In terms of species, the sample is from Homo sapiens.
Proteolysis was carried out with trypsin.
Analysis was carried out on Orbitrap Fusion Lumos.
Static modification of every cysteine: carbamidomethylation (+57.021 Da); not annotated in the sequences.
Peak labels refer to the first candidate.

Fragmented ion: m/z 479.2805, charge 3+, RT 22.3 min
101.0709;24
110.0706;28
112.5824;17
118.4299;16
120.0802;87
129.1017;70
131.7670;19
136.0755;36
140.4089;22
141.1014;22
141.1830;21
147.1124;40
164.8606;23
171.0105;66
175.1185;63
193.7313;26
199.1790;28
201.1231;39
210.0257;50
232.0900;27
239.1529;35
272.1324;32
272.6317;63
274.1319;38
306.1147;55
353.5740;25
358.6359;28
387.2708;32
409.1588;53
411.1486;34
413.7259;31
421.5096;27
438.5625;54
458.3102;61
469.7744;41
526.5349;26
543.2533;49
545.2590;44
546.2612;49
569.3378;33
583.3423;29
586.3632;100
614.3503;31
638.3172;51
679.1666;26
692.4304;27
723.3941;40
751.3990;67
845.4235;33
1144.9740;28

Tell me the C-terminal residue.
Arginine, symbol R.

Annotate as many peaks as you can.
175.1185 (y1 +R), 387.2708 (y3 +VL), 458.3102 (y4 +A), 586.3632 (y5 +Q), 638.3172 (b6), 751.3990 (b7 +L), 569.3378 (y5-NH3), 101.0709 (immonium Q)

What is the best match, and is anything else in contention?
LPPNSELVQAVLR
Match confidence: 99%
Close rivals: none